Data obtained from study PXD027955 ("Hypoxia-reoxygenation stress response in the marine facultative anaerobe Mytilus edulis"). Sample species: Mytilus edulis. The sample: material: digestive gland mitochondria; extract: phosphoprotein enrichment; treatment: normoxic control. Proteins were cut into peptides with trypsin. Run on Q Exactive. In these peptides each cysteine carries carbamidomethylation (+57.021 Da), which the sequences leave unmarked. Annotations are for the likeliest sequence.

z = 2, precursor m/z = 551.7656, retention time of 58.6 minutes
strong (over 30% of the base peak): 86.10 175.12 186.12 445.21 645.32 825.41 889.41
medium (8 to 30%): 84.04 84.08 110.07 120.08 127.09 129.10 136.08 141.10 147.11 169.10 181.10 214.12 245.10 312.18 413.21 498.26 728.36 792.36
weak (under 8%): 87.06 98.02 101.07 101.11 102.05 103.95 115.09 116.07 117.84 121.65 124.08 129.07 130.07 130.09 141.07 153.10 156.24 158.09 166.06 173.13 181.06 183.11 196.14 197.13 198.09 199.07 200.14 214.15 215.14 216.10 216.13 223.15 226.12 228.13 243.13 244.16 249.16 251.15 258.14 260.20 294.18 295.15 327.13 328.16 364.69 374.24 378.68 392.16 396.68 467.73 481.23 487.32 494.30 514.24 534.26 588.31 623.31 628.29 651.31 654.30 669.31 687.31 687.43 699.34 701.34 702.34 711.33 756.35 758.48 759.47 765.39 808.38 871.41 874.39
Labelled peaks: a1 87.06, Imm-H 110.07, Imm-F 120.08, y1-NH3 158.09, y1 175.12, a2 186.12, int VP 197.13, b2 214.12, int PM[Oxidation] 245.10, y2-NH3 295.15, y2 312.18, y5-CH4SO^2 364.69, int PM[Oxidation]F 392.16, y5^2 396.68, y6-CH4SO^2 413.21, y6^2 445.21, y3-NH3 481.23, y3 498.26, y4-NH3 628.29, y4 645.32, y5-CH4SO 728.36, y5 792.36, y6-CH4SO 825.41, y6 889.41
ID: NVPM[Oxidation]FWHR
Confidence in the match: secure, 99%
PTMs: oxidation on M4 | Chemical formula: C51H71N15O11S | Calculated mass: 1101.5178 Da | Precursor error: -1.1 ppm | Matched intensity: 62% | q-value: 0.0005 | Protein: CRYAB (MEDL_63267, A0A8S3VBZ7) | Observed mass: 1101.517 Da | Order taken from the database: N1-V2